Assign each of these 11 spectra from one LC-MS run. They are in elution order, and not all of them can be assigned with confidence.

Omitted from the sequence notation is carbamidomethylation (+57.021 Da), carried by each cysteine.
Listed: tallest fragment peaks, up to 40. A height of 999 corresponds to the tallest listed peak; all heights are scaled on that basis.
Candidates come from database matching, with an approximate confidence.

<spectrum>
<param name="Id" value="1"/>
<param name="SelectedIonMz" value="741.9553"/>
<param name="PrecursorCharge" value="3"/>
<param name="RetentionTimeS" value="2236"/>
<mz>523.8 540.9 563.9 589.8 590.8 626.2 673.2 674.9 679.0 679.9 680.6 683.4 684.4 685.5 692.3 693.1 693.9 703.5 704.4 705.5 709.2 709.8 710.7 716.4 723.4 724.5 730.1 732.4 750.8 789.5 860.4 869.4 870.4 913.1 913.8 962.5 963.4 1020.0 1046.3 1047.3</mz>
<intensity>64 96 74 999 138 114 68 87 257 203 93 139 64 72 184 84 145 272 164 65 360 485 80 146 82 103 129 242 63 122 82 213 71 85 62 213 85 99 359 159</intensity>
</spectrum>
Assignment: GGAN[+0.9840]GECGRGEPQCS[+79.9663]PEGPAR, long shot, 35%
Fragment assignments: 523.8: b11^2; 589.8: y10^2; 626.2: y6; 709.2: precursor-98^3; 716.4: b14^2; 750.8: b15-98^2; 789.5: y14^2; 860.4: b9 or y15-18^2; 869.4: y15^2; 913.1: b17^2; 962.5: y17^2; 1020.0: y18^2; 1046.3: b11; 1047.3: b11 13C

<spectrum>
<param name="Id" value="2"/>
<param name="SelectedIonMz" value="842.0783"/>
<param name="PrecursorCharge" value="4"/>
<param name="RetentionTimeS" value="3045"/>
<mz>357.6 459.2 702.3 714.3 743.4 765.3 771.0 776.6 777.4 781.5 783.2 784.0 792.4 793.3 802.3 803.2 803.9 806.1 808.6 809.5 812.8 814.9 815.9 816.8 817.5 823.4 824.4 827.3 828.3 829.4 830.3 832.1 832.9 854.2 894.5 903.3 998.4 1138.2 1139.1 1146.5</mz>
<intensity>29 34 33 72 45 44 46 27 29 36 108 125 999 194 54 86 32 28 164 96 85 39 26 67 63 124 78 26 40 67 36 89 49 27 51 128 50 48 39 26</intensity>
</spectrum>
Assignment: ELVGDTGSQEGDNEQPS[+79.9663]GS[+79.9663]ETEEDPSASPQK picked at isotope +1, long shot, 20%; or ELVGDTGSQEGDNEQPS[+79.9663]GSET[+79.9663]EEDPSASPQK picked at isotope +1, long shot, 10%; or ELVGDTGSQEGDNEQPSGS[+79.9663]ET[+79.9663]EEDPSASPQK picked at isotope +1, long shot, 10%; or ELVGDTGS[+79.9663]QEGDNEQPS[+79.9663]GSETEEDPSASPQK picked at isotope +1, long shot, 5%
Fragment assignments for the leading candidate: 459.2: y4; 714.3: y7; 806.1: y15-98^2; 829.4: y8; 830.3: y8 13C; 903.3: y16^2 or b17-18^2; 998.4: b10-18; 1146.5: y20^2

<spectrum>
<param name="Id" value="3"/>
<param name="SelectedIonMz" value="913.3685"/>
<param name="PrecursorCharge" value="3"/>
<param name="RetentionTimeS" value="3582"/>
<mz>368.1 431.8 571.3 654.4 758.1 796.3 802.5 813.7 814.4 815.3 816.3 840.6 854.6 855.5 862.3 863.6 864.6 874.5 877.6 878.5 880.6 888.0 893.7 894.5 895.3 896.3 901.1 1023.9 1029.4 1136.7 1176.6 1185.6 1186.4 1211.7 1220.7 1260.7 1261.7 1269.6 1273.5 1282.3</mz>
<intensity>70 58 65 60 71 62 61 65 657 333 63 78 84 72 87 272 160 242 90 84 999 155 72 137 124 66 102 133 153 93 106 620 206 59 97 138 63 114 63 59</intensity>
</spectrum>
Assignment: AQPAPPELNSES[+79.9663]EDYS[+79.9663]PSSSETVR picked at isotope +1, long shot, 30%; or AQPAPPELNS[+79.9663]ESEDYS[+79.9663]PSSSETVR picked at isotope +1, long shot, 25%; or AQPAPPELNSESEDY[+79.9663]S[+79.9663]PSSSETVR picked at isotope +1, long shot, 5%
Fragment assignments for the leading candidate: 368.1: b4; 431.8: y8^2; 654.4: y11^2; 802.5: y13^2; 854.6: b15^2; 862.3: y8; 880.6: precursor-98^3; 1023.9: y17^2; 1029.4: y9; 1136.7: y20-98^2 or y19^2; 1176.6: y20-18^2; 1185.6: y20^2; 1220.7: y22-98^2 or y21^2; 1260.7: y22-18^2; 1269.6: y22^2; 1282.3: b23^2

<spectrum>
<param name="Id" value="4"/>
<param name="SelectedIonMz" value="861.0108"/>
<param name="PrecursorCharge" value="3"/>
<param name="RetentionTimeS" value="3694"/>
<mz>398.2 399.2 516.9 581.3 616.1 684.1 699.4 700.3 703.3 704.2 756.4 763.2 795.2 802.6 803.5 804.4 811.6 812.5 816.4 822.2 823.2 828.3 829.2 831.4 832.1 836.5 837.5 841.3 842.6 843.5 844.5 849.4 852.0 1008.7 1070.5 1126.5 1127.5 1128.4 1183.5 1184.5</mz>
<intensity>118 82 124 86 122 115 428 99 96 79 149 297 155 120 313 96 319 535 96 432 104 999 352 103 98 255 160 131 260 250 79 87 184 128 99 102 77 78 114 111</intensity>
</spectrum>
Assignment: QSYGES[+79.9663]PQLLS[+79.9663]PTPTEGDQDDR picked at isotope +1, long shot, 30%; or QS[+79.9663]YGESPQLLS[+79.9663]PTPTEGDQDDR picked at isotope +1, long shot, 5%
Fragment assignments for the leading candidate: 516.9: y9^2; 616.1: y11^2; 699.4: y12^2; 803.5: y14-18^2; 812.5: y14^2; 828.3: precursor-98^3; 1008.7: y17^2; 1070.5: b9; 1183.5: b10

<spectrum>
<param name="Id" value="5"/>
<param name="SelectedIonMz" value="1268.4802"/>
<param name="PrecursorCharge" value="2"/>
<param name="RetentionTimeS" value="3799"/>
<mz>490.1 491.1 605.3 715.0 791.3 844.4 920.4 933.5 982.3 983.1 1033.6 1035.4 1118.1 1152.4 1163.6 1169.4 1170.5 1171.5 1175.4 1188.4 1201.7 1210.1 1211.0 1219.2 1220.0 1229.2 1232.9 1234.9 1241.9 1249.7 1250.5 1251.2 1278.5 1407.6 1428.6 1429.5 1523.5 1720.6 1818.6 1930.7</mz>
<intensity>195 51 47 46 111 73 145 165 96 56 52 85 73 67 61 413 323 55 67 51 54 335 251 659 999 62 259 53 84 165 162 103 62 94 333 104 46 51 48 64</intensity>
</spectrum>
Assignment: SVDTSVQT[+79.9663]DDEDQDEWDMPSR picked at isotope +1, long shot, 35%; or S[+79.9663]VDTSVQTDDEDQDEWDMPSR picked at isotope +1, long shot, 30%; or SVDTS[+79.9663]VQTDDEDQDEWDMPSR picked at isotope +1, long shot, 25%; or SVDT[+79.9663]SVQTDDEDQDEWDMPSR picked at isotope +1, long shot, 10%
Fragment assignments for the leading candidate: 490.1: b5 or y4; 605.3: y5; 791.3: y6; 920.4: y7; 1035.4: y8; 1163.6: y9; 1219.2: precursor-98^2; 1278.5: y10; 1407.6: y11; 1720.6: y14-98; 1818.6: y14; 1930.7: b16

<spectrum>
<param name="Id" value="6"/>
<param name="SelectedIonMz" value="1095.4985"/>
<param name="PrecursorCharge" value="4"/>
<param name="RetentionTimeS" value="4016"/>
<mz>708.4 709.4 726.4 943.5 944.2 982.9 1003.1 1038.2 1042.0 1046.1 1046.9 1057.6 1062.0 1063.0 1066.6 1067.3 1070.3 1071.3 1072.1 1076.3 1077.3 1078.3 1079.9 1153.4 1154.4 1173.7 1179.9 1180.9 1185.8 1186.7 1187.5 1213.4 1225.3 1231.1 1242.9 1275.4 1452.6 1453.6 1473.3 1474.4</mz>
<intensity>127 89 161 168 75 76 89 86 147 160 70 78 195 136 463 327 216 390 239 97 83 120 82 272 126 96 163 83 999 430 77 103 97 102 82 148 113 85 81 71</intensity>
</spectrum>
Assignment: none found

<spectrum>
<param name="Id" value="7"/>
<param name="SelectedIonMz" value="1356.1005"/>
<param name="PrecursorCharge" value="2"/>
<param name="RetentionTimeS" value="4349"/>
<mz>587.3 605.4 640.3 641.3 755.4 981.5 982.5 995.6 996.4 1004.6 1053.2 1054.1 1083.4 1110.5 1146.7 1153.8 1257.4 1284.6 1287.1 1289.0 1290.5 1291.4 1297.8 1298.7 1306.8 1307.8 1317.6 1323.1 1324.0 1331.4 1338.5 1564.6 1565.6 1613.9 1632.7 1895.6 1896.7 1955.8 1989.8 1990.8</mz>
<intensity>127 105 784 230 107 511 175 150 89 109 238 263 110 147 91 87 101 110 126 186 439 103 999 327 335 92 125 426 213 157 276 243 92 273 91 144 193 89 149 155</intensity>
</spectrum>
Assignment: GAIYSIPISEDGGGGSST[+79.9663]PEDPAEAPR picked at isotope +1, toss-up, 45%; or GAIYSIPISEDGGGGS[+79.9663]STPEDPAEAPR picked at isotope +1, long shot, 25%; or GAIYSIPISEDGGGGSS[+79.9663]TPEDPAEAPR picked at isotope +1, long shot, 20%
Fragment assignments for the leading candidate: 587.3: b6-18; 605.4: b6; 640.3: y6; 641.3: y6 13C; 755.4: y7; 981.5: y9; 982.5: y9 13C; 1004.6: y21-98^2; 1146.7: b11; 1153.8: y23^2; 1306.8: precursor-98^2; 1317.6: b14; 1564.6: y16; 1565.6: y16 13C; 1895.6: y19; 1896.7: y19 13C; 1955.8: b20

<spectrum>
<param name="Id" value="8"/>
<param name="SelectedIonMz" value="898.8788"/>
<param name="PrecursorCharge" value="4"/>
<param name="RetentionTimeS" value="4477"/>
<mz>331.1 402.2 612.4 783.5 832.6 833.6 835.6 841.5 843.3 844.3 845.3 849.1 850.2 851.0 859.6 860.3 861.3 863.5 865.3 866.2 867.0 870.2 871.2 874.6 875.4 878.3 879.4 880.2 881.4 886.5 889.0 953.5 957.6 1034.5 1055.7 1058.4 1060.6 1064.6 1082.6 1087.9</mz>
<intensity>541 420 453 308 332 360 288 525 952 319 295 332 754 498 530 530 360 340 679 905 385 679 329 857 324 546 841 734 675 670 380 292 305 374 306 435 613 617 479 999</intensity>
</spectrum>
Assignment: YMAENPTAGVVQEEEEDNLEYDS[+79.9663]DGNPIAPSK picked at isotope +1, likely, 70%; or YMAENPTAGVVQEEEEDNLEY[+79.9663]DSDGNPIAPSK picked at isotope +1, long shot, 15%
Fragment assignments for the leading candidate: 331.1: y3; 402.2: y4; 612.4: y6; 783.5: y8; 874.6: precursor-98^4; 878.3: b8; 1034.5: b10; 1060.6: b19^2

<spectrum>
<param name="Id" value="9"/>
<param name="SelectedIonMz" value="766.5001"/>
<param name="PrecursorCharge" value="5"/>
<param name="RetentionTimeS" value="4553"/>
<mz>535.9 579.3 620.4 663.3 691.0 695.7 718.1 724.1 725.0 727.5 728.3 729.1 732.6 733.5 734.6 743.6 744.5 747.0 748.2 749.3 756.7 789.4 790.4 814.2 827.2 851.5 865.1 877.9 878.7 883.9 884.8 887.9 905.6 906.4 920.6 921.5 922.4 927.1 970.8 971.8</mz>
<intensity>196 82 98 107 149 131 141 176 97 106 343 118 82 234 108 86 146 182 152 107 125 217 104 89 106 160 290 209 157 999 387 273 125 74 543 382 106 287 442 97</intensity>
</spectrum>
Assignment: unidentified

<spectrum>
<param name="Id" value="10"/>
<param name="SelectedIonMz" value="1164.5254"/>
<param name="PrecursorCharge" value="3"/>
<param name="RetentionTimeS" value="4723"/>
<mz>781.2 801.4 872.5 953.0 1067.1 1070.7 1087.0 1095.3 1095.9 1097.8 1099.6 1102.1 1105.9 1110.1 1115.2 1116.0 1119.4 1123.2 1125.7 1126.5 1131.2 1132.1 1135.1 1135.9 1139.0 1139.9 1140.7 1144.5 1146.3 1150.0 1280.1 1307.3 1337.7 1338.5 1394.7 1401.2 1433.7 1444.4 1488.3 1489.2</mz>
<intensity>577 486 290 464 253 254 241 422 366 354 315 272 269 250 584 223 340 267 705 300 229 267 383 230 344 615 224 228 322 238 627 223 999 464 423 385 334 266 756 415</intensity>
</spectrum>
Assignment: TVTDVSTIDGNAAELVSGRPLSDT[+79.9663]TEPSS[+79.9663]PEGK picked at isotope +1, long shot, 25%; or TVTDVSTIDGNAAELVSGRPLSDTT[+79.9663]EPSS[+79.9663]PEGK picked at isotope +1, long shot, 15%; or TVTDVSTIDGNAAELVSGRPLS[+79.9663]DTTEPSS[+79.9663]PEGK picked at isotope +1, long shot, 15%; or TVTDVSTIDGNAAELVS[+79.9663]GRPLSDTTEPSS[+79.9663]PEGK picked at isotope +1, long shot, 10%
Fragment assignments for the leading candidate: 781.2: y7; 953.0: y17^2; 1097.8: y31^3; 1110.1: y21-98^2; 1150.0: b23^2 or y21-18^2; 1280.1: y24^2; 1307.3: y11; 1337.7: y25^2; 1444.4: y27^2; 1488.3: y28^2

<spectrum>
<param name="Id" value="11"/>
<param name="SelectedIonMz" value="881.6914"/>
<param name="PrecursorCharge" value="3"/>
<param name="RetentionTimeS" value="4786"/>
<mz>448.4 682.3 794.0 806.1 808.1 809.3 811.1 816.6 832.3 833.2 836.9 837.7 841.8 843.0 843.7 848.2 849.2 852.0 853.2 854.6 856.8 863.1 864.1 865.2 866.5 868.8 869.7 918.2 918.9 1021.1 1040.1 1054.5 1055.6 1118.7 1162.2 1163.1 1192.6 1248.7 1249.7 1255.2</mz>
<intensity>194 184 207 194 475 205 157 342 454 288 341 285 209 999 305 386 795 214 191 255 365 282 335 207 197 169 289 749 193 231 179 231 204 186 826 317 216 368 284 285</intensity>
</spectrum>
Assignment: RPDY[+79.9663]APMESSDEEDEEFQFIK picked at isotope +1, long shot, 35%; or RPDYAPMES[+79.9663]SDEEDEEFQFIK picked at isotope +1, long shot, 25%; or RPDYAPMESS[+79.9663]DEEDEEFQFIK picked at isotope +1, long shot, 20%
Fragment assignments for the leading candidate: 682.3: y5; 843.0: b14-18^2; 852.0: b14^2; 1054.5: b17^2; 1118.7: b18^2; 1248.7: b20^2

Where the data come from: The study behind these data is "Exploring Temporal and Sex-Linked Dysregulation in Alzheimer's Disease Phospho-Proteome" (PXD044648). The sample analysed here came from Mus musculus. Conditions of this sample: material: hippocampus; time: 9 months of age; extract: TiO2-enriched phosphopeptides. The peptides come from proteins digested with trypsin. Mass spectrometer: LTQ Orbitrap Elite. Fragmentation method: CID. Fragment m/z values are accurate only to about 0.5.